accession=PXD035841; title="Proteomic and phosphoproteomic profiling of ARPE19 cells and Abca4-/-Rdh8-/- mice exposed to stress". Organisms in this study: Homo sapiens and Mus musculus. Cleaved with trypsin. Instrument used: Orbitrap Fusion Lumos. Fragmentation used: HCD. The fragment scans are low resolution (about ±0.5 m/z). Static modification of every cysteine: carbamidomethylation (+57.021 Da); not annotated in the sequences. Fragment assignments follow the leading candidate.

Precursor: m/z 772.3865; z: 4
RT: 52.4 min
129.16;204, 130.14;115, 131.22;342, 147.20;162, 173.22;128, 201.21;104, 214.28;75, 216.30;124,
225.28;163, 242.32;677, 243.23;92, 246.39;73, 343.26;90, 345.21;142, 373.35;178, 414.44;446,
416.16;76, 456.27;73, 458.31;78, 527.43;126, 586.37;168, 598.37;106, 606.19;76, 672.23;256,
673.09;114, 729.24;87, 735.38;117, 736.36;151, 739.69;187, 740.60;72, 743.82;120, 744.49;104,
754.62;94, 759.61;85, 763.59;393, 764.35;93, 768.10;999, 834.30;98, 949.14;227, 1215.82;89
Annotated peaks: prec-H2O++++ = 768.10 | b2 = 242.32 | y4 = 414.44 | y19+++ or y13++ = 672.23 | b18-H2O++ or y27+++ = 949.14 | y1-H2O = 129.16 | b5 = 586.37 | b2-NH3 = 225.28 | y1 = 147.20 | y14++ = 736.36 | y5 = 527.43 | y21+++ = 743.82 | y7 = 735.38 | y6 = 598.37 | y24+++ = 834.30 | b3 = 343.26 | b13++ = 729.24 | b4 = 458.31 | y17+++ = 606.19 | a2 = 214.28 | y2 = 246.39
Assignment: LQTDQAEASKPTWGTQGDFSTTHALPAVK selected as M+1 (prob. 85%); none of these (prob. 15%)
Chemical formula: C135H209N37O46; Calculated monoisotopic mass: 3084.5152 Da; Backbone bonds with an ion: 14 of 28; Measured neutral mass: 3085.517 Da (M+1 peak)